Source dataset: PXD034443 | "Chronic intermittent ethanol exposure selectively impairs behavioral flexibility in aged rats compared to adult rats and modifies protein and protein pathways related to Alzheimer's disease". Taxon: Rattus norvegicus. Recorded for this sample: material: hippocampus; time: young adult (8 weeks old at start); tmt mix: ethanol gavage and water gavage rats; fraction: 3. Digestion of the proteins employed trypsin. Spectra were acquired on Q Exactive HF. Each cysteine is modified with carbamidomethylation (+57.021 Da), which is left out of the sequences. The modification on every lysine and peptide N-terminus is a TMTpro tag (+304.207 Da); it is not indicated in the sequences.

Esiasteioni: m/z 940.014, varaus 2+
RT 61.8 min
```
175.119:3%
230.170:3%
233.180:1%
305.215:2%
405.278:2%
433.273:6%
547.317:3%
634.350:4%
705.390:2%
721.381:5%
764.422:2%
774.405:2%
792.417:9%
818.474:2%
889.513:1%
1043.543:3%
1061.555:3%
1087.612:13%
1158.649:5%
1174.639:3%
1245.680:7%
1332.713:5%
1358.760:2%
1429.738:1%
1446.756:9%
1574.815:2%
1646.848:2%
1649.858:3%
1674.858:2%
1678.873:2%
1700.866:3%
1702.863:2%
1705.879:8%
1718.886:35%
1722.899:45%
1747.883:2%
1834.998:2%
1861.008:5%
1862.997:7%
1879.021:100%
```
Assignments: y(1) +R (175.119) | y(7) (705.390) | y(8) +L (818.474) | y(9) +A (889.513) | y(11) +PT (1087.612) | y(12) +A (1158.649) | y(14) +SS (1332.713) | y(15) +N (1446.756) | b(1) +Q (433.273) | b(2) +N (547.317) | b(3) +S (634.350) | b(4) +S (721.381) | b(5) +A (792.417) | b(8) +PTA (1061.555) | b(9) +L (1174.639) | b(10) +A (1245.680) | b(11) +L (1358.760) | y(15)-NH3 (1429.738) | b(5)-H2O (774.405) | b(8)-H2O (1043.543) | a(1) (405.278) | a(5) (764.422) | prec (1879.021) | whole tag (305.215)
Proposed peptides:
* QNSSAPTALALTSASR	0.99
Modified residues: only the fixed ones
Molecular formula: C72[13C]7H136N22[15N]2O28
Calculated monoisotopic mass: 1878.0131 Da
Backbone bonds with an ion: 11 of 15
Precursor neutral mass: 1878.013 Da
Stretches of unproven order: P6-T7, T12-S15